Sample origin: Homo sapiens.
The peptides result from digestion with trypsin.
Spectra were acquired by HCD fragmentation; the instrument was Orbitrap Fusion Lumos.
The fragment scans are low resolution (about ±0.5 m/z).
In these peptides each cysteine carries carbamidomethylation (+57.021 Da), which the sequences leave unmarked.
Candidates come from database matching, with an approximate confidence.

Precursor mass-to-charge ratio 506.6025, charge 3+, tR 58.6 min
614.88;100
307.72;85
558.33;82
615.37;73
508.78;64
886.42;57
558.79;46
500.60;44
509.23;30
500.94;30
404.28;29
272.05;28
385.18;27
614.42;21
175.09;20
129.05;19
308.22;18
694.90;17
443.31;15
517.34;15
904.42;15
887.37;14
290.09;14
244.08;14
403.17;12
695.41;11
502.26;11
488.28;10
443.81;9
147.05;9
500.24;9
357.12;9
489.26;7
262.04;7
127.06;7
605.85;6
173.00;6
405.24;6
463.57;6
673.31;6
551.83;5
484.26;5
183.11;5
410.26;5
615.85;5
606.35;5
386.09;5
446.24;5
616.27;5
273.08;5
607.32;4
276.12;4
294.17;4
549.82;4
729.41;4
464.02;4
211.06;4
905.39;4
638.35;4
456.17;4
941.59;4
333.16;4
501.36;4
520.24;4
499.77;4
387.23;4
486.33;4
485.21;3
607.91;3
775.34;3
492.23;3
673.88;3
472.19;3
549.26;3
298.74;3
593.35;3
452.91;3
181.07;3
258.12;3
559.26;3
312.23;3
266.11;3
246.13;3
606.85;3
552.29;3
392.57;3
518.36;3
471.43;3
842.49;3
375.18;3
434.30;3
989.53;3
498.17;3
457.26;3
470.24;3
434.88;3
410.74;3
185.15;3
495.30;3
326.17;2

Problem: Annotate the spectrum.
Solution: y1+ (175.09) | y6+++ (244.08) | b2-H2O+ (272.05) | b2+ (290.09) | y5++ (307.72) | a3+ (375.18) | b3-H2O+ (385.18) | b3-H2O+ isotope (386.09) | b3+ (403.17) | y3+ (404.28) | y3+ isotope (405.24) | y7++ (443.31) | b4-H2O+ (484.26) | prec-H2O+++ (500.60) | b4+ (502.26) | y8++ (508.78) | y4+ (517.34) | y4+ isotope (518.36) | y9++ (558.79) | y5+ (614.42) | y10++ (614.88) | y11++ (694.90) | y6+ (729.41) | b7-H2O+ (886.42) | b7-H2O+ isotope (887.37) | b7+ (904.42) | b7+ isotope (905.39)

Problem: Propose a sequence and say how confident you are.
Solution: {"ECLVMRDPLTKR": "firm, 99%"}

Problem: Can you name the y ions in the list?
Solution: y1, y3, y4, y5, y6, y7, y8, y9, y10 and y11.